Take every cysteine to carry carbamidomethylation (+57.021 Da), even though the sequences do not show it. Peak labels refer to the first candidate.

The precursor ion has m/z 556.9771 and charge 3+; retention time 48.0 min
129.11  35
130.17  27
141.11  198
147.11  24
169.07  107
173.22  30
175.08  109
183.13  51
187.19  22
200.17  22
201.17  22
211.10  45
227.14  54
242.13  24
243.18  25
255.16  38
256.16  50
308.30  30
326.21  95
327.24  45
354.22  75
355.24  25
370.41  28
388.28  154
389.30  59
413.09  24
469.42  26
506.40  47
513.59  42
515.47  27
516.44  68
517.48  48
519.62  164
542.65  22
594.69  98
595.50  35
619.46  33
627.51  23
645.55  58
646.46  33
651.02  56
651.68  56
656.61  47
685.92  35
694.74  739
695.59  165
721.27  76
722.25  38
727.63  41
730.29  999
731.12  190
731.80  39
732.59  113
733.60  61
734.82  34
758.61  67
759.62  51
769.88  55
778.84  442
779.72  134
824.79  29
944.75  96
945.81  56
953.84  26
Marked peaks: 175.08: y1 | 469.42: b9++ | 506.40: y4 | 519.62: y14+++ | 594.69: y10++ | 619.46: y5 | 651.02: y11++ | 694.74: y12++ | 730.29: y13++ | 732.59: y6 | 733.60: y6 M+1 | 778.84: y14++ | 944.75: y8 | 945.81: y8 M+1
Call: IPASLSRPDLLAMER (confident, 99%)
Formula: C72H125N21O22S; Theoretical neutral mass: 1667.9029 Da; Matched intensity: 53%; Order taken from the database: S6-R7, P8-D9, A12-E14

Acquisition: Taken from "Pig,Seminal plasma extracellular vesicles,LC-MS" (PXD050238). The sample originates from Sus scrofa domesticus. Conditions of this sample: strain: Yorkshire; material: seminal plasma extracellular vesicles; extract: ultracentrifugation-isolated vesicles, urea lysis, FASP trypsin digest. Proteins were proteolysed with trypsin. Measured on Orbitrap Fusion (HCD). The fragment scans are low resolution (about ±0.5 m/z).